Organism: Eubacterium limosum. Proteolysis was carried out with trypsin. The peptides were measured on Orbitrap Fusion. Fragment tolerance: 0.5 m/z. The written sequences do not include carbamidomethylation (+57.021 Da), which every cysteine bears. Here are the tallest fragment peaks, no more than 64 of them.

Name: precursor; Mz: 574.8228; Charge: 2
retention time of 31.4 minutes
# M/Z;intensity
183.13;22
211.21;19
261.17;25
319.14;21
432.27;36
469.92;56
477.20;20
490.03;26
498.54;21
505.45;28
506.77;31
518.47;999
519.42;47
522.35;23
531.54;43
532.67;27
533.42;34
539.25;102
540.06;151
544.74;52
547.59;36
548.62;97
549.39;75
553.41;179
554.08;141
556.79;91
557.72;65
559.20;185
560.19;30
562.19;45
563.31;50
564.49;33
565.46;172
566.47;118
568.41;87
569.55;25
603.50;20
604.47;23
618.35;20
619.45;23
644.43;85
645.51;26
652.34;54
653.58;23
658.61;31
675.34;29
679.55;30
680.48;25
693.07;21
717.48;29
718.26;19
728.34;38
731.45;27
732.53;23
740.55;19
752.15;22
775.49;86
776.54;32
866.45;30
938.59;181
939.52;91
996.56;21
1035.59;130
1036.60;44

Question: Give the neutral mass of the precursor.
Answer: The expression (m/z − 1.00728) × 2 evaluates to 1147.631 Da.

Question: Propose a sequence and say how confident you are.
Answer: IPYMLVIGDK
Chance of being right: 99%

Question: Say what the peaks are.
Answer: y3 = 319.14 | y4 = 432.27 | y6 = 644.43 | y7 = 775.49 | y8 = 938.59 | y9 = 1035.59 | y9^2+ = 518.47 | b2 = 211.21 | b4 = 505.45 | b5 = 618.35 | b6 = 717.48 | a2 = 183.13 | a4 = 477.20 | y6 isotope = 645.51 | y7 isotope = 776.54 | y8 isotope = 939.52 | y9 isotope = 1036.60

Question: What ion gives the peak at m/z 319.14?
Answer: The peak at m/z 319.14 is the ion y3, which here means the last 3 residues (GDK), charge 1+.

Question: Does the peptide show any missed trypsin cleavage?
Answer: The peptide contains none.

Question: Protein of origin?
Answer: Threonine--tRNA ligase (thrS, A0ABT5UQH4), residues 587 to 596; the same sequence is also encoded elsewhere (other genes: 1).